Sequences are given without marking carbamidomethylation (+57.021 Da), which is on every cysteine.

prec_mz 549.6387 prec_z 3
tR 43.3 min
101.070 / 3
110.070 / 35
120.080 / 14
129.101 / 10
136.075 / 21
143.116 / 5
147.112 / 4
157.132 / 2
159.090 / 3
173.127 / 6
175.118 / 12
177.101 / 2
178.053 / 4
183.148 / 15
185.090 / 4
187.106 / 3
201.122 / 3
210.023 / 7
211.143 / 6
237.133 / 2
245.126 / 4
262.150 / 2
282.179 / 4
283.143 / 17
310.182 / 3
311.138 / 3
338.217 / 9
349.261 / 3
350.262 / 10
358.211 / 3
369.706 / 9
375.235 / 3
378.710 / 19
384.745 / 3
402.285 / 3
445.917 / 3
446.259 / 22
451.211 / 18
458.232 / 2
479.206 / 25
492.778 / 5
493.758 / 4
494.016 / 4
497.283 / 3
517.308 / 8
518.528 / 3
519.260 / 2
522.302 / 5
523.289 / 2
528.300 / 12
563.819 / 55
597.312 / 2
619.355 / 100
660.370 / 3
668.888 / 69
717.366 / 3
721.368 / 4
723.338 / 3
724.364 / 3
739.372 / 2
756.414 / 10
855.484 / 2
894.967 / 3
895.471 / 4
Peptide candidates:
- YFPLAASEGLAVRPR 90%
Mods: none; Monoisotopic mass: 1645.8940 Da; Share of listed intensity explained: 38%; Precursor neutral mass: 1645.894 Da
Assigned peaks: 120.080 -> imm. F | 136.075 -> imm. Y | 175.118 -> y1 | 282.179 -> int(PLA) | 283.143 -> a2 | 311.138 -> b2 | 358.211 -> int(FPL) | 384.745 -> y7++ | 446.259 -> y13+++ | 492.778 -> y9++ | 528.300 -> y10++ | 563.819 -> y11++ | 660.370 -> y13-NH3++ | 668.888 -> y13++

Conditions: This one is from Mus musculus. Experimental condition: material: keratinocytes; genotype: Cre-inducible TurboID-MAP3K1 transgenic. The digestion used trypsin. Fragmentation was carried out by HCD, with Orbitrap Eclipse as the instrument.